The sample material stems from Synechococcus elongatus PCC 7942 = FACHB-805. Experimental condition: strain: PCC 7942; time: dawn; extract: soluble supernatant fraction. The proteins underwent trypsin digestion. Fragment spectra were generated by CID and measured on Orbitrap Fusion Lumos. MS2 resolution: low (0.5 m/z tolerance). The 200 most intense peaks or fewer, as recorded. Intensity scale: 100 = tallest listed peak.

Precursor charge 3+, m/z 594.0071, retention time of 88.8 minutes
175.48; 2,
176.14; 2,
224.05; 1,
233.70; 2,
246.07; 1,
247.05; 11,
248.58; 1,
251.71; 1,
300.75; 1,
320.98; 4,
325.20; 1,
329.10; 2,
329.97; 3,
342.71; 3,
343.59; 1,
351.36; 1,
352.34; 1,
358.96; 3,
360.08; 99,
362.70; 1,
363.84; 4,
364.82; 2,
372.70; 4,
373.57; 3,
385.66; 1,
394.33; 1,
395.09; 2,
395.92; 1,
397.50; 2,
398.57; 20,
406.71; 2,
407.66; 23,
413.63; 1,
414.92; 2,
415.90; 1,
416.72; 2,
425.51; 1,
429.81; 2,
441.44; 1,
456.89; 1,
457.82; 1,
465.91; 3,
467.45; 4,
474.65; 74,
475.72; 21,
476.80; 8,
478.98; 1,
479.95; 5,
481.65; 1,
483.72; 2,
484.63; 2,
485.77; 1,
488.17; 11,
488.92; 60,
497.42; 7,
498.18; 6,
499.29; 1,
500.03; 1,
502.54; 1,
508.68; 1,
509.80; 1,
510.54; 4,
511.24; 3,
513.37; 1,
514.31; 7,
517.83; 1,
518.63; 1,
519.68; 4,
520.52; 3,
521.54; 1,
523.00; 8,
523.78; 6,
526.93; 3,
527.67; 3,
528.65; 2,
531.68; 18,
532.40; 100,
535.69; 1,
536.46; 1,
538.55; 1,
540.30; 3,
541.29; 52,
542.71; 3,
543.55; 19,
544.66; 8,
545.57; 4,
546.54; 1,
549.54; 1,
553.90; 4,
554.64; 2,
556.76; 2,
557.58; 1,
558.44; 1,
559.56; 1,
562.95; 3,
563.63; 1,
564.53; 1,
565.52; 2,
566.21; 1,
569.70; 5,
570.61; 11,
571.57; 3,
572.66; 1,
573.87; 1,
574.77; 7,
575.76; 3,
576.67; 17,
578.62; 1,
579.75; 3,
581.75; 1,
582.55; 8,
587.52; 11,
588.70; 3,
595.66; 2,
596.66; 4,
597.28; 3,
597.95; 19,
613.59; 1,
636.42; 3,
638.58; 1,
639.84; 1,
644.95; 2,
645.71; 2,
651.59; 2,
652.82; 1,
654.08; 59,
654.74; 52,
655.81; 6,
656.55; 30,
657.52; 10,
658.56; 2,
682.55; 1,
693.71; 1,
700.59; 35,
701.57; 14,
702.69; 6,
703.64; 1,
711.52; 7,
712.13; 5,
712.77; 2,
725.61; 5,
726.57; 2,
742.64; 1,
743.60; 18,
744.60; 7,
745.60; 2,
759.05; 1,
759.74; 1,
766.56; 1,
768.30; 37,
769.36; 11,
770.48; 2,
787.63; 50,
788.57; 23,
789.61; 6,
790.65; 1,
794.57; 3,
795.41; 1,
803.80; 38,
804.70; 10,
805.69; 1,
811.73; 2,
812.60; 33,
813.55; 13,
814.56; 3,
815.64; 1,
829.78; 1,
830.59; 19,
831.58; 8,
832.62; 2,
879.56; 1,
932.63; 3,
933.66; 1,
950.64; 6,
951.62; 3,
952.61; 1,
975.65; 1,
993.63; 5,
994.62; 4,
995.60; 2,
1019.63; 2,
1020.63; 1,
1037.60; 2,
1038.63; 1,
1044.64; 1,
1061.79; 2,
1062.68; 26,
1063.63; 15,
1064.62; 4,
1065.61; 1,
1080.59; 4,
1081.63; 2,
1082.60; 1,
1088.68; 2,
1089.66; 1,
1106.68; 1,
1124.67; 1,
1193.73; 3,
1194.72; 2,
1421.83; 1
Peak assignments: 587.52 = y5, 700.59 = y6, 787.63 = y7, 950.64 = y8, 1037.60 = y9, 562.95 = y10^2+, 543.55 = b3, 656.55 = b4, 743.60 = b5, 830.59 = b6, 993.63 = b7, 497.42 = b7^2+, 541.29 = b8^2+, 1193.73 = b9, 654.08 = b10^2+, 711.52 = b11^2+, 768.30 = b12^2+, 803.80 = b13^2+, 725.61 = b5-H2O, 812.60 = b6-H2O, 1062.68 = b8-H2O, 544.66 = b3 13C, 588.70 = y5 13C, 657.52 = b4 13C, 701.57 = y6 13C, 726.57 = b5-H2O 13C, 744.60 = b5 13C, 788.57 = y7 13C, 813.55 = b6-H2O 13C, 831.58 = b6 13C, 951.62 = y8 13C, 994.62 = b7 13C, 1038.63 = y9 13C, 1063.63 = b8-H2O 13C, 1194.72 = b9 13C
Sequence: [TMT6plex]-ALEISSYSLIDLAR (confident, 99%)
Modified residues: a TMT 6/10/11-plex tag on the N-terminus
Elemental formula: C77[13C]4H135N18[15N]O25
Calculated monoisotopic mass: 1778.9981 Da
Matched intensity: 40%
Cleavages seen: 11 of 13
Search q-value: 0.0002
Precursor neutral mass: 1778.999 Da